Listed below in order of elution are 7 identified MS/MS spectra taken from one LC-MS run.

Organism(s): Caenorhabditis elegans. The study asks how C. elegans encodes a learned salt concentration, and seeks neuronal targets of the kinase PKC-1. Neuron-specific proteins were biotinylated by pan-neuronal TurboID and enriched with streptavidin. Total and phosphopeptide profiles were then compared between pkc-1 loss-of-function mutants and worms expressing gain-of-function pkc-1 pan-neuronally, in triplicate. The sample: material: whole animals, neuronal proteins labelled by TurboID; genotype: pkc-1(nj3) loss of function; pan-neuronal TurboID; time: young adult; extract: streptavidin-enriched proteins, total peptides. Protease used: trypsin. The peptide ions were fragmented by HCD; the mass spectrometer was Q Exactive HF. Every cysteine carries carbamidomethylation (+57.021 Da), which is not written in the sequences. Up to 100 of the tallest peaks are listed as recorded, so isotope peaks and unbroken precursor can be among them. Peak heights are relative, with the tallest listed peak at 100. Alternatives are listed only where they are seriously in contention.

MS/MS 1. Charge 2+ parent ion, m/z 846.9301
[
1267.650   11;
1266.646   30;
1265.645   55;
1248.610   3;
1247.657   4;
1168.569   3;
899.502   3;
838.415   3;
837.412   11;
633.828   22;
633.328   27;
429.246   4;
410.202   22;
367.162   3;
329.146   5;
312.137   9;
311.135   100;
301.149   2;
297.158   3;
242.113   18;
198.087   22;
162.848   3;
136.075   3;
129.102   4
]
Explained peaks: 129.102 [y1-H2O], 242.113 [b2], 301.149 [a3], 311.135 [b3-H2O], 312.137 [b3-H2O 13C], 329.146 [b3], 367.162 [int PPGD], 410.202 [b4-H2O], 429.246 [y4], 633.328 [y12++], 633.828 [y12++ 13C], 899.502 [y8], 1265.645 [y12], 1266.646 [y12 13C], 1267.650 [y12 13C2]
Best match: [Acetyl]-AQSVPPGDIQTQPNAK
Confidence: 0.90
Formula: C72H117N21O26 | Protein: Major sperm protein 10/36/56/76 (msp-10, P05634) | Observed mass: 1691.846 Da | Residues the ladder does not order: A1-Q2, P5-D8, I9-Q12, P13-K16

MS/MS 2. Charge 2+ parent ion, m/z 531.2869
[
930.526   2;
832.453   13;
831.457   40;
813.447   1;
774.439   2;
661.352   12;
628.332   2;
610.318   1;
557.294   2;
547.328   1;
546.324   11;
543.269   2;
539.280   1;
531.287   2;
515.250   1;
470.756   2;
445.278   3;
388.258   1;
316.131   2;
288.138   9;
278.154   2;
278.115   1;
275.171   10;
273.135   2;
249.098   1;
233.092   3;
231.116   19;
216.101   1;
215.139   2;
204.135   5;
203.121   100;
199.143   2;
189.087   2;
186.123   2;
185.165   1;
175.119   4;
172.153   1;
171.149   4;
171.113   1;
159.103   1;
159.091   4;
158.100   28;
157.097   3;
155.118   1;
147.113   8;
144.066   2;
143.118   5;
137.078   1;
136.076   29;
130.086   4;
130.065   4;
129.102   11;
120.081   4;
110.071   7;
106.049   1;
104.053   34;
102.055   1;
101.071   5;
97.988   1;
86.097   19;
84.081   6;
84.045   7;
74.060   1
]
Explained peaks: 74.060 [imm. T], 84.081 [imm. K-NH3], 86.097 [imm. L/I], 104.053 [imm. M], 129.102 [y1-H2O], 130.086 [y1-NH3], 143.118 [int GL-CO], 147.113 [y1], 157.097 [int VG], 171.113 [int GL], 186.123 [y2-H2O], 203.121 [a2], 204.135 [y2], 231.116 [b2], 275.171 [y3], 288.138 [b3], 388.258 [y4], 445.278 [y5], 531.287 [precursor++], 546.324 [y6], 547.328 [y6 13C], 661.352 [y7], 774.439 [y8], 813.447 [y9-H2O], 831.457 [y9], 832.453 [y9 13C], 930.526 [y10]
Best match: MVGLDTGLAGK
Confidence: 0.99
Formula: C45H80N12O15S | Protein: Glutamate dehydrogenase (gdh-1, Q23621) | Observed mass: 1060.559 Da | Residues the ladder does not order: none

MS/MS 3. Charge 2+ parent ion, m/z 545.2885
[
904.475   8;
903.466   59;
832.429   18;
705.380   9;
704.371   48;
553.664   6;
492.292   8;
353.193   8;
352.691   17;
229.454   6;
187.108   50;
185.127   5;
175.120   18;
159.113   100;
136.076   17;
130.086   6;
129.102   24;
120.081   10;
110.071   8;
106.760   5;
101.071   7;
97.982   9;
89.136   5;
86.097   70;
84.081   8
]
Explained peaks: 86.097 [imm. L/I], 120.081 [imm. F], 159.113 [a2], 175.120 [y1], 187.108 [b2], 352.691 [y6++], 353.193 [y6++ 13C], 492.292 [y4], 704.371 [y6], 705.380 [y6 13C], 832.429 [y8], 903.466 [y9], 904.475 [y9 13C]
Best match: SVAGAPDLGFR
Confidence: 0.99
Formula: C48H76N14O15 | Protein: Carbonic anhydrase (cah-6, O02637) | Observed mass: 1088.562 Da | Residues the ladder does not order: S1-V2, G4-A5, P6-D7, L8-F10

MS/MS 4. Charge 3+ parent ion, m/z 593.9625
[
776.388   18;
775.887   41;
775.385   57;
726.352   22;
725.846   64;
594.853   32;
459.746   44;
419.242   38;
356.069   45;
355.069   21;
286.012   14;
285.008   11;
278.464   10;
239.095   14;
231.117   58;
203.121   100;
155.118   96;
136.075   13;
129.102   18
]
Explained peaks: 203.121 [a2], 231.117 [b2], 419.242 [y3], 459.746 [y7++], 725.846 [y13++], 726.352 [y13++ 13C], 775.385 [y14++], 775.887 [y14++ 13C], 776.388 [y14++ 13C2]
Best match: VMVTTGGTDLRDDIMR
Confidence: 0.90
Formula: C72H126N22O26S2 | Protein: ATP-dependent RNA helicase cgh-1 (cgh-1, Q95YF3) | Observed mass: 1778.866 Da | Residues the ladder does not order: V1-M2, T4-D9, L10-D13, I14-R16

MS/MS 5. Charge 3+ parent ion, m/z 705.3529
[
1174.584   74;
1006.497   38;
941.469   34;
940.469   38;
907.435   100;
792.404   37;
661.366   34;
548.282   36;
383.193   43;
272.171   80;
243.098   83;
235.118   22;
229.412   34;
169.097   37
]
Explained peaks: 169.097 [int PA], 235.118 [int PH], 243.098 [b2], 383.193 [int PAVD], 548.282 [y5], 661.366 [y6], 792.404 [y7], 907.435 [y8], 940.469 [b8], 941.469 [b8 13C], 1006.497 [y9], 1174.584 [y11]
Best match: [Acetyl]-AEVPHHNIPAVDMLNATSR
Confidence: 0.90
Formula: C90H144N28O29S | Protein: Probable V-type proton ATPase subunit H 2 (vha-15, Q22494) | Observed mass: 2113.037 Da | Residues the ladder does not order: A1-E2, V3-I8, P9-A10, N15-R19

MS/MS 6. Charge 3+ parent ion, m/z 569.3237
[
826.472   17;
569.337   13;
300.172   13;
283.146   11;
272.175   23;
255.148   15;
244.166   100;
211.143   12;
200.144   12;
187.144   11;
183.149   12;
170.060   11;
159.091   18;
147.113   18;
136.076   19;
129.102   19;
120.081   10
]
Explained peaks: 129.102 [y1-H2O], 147.113 [y1], 159.091 [imm. W], 183.149 [int PL-CO], 211.143 [int PL], 244.166 [y2], 272.175 [a2], 300.172 [b2], 826.472 [y7]
Best match: WLEPLLQPIKEDPK
Confidence: 0.90
Formula: C81H128N18O22 | Protein: Probable N-acetylgalactosaminyltransferase 8 (gly-8, O45293) | Observed mass: 1704.949 Da | Residues the ladder does not order: W1-L2, E3-Q7, P8-D12

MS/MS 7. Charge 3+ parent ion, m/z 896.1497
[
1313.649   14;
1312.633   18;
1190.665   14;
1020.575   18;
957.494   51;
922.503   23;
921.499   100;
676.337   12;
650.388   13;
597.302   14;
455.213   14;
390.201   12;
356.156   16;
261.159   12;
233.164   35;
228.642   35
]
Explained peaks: 233.164 [a2], 261.159 [b2], 356.156 [int PSGN], 390.201 [b3], 455.213 [int PIED], 650.388 [y5], 921.499 [y8], 922.503 [y8 13C], 957.494 [b8], 1020.575 [y9], 1190.665 [y11], 1312.633 [b12]
Best match: FIEPIEDIPSGNIAGLVGVDQYLVK
Confidence: 0.90
Formula: C124H196N28O38 | Protein: Elongation factor 2 (eef-2, P29691) | Observed mass: 2685.427 Da | Residues the ladder does not order: F1-I2, P4-I8, P9-N12, I13-A14, G15-L16, G18-D20, Q21-K25